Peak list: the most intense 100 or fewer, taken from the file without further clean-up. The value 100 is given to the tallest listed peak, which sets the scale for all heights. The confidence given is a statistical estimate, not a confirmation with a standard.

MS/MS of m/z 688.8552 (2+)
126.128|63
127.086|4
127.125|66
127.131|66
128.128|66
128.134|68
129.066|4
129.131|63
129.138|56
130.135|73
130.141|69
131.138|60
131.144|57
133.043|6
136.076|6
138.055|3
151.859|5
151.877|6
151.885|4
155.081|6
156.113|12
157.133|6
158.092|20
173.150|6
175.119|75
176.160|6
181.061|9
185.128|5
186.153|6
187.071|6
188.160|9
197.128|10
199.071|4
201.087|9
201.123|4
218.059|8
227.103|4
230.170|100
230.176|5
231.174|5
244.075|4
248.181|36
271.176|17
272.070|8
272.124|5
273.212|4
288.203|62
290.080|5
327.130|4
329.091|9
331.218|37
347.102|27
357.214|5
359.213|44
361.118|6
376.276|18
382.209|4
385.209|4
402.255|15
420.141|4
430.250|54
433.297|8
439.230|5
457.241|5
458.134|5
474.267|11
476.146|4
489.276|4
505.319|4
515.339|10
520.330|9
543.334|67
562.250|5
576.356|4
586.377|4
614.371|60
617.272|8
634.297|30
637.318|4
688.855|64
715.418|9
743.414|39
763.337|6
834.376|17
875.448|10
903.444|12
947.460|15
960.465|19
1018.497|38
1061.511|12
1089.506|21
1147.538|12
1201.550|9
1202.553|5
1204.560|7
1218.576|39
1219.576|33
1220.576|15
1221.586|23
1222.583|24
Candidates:
1. [+229.1629]-EALAEC[+57.0215]GELR: very high, 99%
Modifications: a TMT 6/10/11-plex tag on the N-terminus and carbamidomethylation on C6
Formula: C54[13C]4H98N15[15N]O20S
Theoretical neutral mass: 1375.6969 Da
Error: -0.7 ppm
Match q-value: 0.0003
Source protein: Aftiphilin (Aftph, A0A8I5ZX25)
Measured neutral mass: 1375.696 Da
Order taken from the database: none
Peak identities:
175.119: y(1)
288.203: y(2)
474.267: y(4)
634.297: y(5)
763.337: y(6)
834.376: y(7)
947.460: y(8)
1018.497: y(9)
359.213: b(1)
430.250: b(2)
543.334: b(3)
614.371: b(4)
743.414: b(5)
903.444: b(6)
960.465: b(7)
1089.506: b(8)
158.092: y(1)-NH3
271.176: y(2)-NH3
457.241: y(4)-NH3
617.272: y(5)-NH3
331.218: a(1)
402.255: a(2)
515.339: a(3)
586.377: a(4)
715.418: a(5)
875.448: a(6)
1061.511: a(8)
688.855: precursor^2+
157.133: internal AL-CO
185.128: internal AL
187.071: internal GE
201.087: internal AE
218.059: internal C[+57.0215]G
272.070: internal EC[+57.0215]-H2O
290.080: internal EC[+57.0215]
329.091: internal EC[+57.0215]G-H2O
347.102: internal EC[+57.0215]G
361.118: internal AEC[+57.0215]
385.209: internal ALAE
476.146: internal EC[+57.0215]GE
133.043: Imm-C(cam)
230.170: cleaved tag
126.128: tag reporter
127.125: tag reporter
127.131: tag reporter
128.128: tag reporter
128.134: tag reporter
129.131: tag reporter
129.138: tag reporter
130.135: tag reporter
130.141: tag reporter
131.138: tag reporter
131.144: tag reporter
231.174: cleaved tag iso1

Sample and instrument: Sample organism: Rattus norvegicus. Experimental condition: material: whole brain. The digestion used trypsin. Instrument: Orbitrap Fusion, HCD.